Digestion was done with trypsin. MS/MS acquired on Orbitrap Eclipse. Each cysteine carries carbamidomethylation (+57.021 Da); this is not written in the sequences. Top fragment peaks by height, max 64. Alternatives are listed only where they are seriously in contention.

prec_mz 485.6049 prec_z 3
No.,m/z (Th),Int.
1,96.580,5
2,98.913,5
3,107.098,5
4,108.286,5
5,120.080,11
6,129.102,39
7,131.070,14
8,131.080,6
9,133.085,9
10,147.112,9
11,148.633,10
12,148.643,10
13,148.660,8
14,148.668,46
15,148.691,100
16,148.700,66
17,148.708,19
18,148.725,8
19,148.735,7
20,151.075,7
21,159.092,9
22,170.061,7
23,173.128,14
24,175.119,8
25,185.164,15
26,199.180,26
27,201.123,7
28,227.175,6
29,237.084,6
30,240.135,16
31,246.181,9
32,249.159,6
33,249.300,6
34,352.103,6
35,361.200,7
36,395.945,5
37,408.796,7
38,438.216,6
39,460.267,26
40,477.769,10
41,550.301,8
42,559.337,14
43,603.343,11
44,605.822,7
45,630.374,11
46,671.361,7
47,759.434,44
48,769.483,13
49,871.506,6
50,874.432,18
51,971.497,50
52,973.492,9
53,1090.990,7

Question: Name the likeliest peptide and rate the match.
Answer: LLEKPDEAVVWR
Conf.: 99%
Lower-ranked matches: none found

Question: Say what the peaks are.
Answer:
| m/z | ion |
|---|---|
| 971.497 | y8 |
| 199.180 | a2 |
| 460.267 | y3 |
| 874.432 | y7 |
| 559.337 | y4 |
| 630.374 | y5 |
| 159.092 | Imm-W |
| 550.301 | y9++ |
| 175.119 | y1 |
| 361.200 | y2 |
| 671.361 | y11++ |
| 605.822 | y10-H2O++ |
| 227.175 | b2 |

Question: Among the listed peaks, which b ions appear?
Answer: b2.

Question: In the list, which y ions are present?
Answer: y1, y2, y3, y4, y5, y7, y8, y9 and y11.

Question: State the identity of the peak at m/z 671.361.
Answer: The peak at m/z 671.361 belongs to y11++, i.e. the last 11 residues (LEKPDEAVVWR), charge 2+.

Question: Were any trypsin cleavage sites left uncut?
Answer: No, none.